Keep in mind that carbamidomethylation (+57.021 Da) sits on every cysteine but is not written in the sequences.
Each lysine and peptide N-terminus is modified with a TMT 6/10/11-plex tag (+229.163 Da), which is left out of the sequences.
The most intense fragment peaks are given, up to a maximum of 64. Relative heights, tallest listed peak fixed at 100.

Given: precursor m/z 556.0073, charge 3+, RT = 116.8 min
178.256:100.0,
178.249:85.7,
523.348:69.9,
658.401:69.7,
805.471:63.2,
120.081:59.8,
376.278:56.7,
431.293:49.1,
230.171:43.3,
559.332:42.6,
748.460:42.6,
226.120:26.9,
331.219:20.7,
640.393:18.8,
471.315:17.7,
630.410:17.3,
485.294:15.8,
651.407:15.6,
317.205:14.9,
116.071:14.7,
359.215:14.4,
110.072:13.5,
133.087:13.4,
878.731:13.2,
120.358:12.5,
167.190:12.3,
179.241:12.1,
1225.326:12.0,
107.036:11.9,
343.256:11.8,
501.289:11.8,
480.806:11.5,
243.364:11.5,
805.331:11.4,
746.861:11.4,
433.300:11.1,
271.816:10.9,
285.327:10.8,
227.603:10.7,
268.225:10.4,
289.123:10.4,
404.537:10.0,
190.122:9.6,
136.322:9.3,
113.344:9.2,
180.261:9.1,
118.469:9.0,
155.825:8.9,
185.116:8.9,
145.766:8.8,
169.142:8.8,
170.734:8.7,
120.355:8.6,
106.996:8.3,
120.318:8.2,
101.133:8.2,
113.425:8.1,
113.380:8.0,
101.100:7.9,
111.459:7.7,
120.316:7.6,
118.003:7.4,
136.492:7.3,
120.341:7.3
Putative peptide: ELSVFLPQFK (prob. 99%)
Explained intensity: 41%
Bond coverage: 8 of 9
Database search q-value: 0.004
Protein match: Putative sigma54 specific transcriptional regulator (Dhaf_1966, B8FR91)
Species: Desulfitobacterium hafniense
Fragment annotation: 120.081 = imm(F) | 230.171 = cleaved tag | 331.219 = a1 | 359.215 = b1 | 376.278 = y1 | 523.348 = y2 | 559.332 = b3 | 630.410 = a4 | 640.393 = b4-H2O | 651.407 = y3 | 658.401 = b4 | 748.460 = y4 | 805.471 = b5

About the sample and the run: Source species: Desulfitobacterium hafniense DCB-2. Sample conditions: strain: DCB-2; material: cells; extract: OFF-Gel peptide fraction; fraction: 05. Protein cleavage by trypsin. Instrument and fragmentation method: Orbitrap Fusion Lumos, HCD.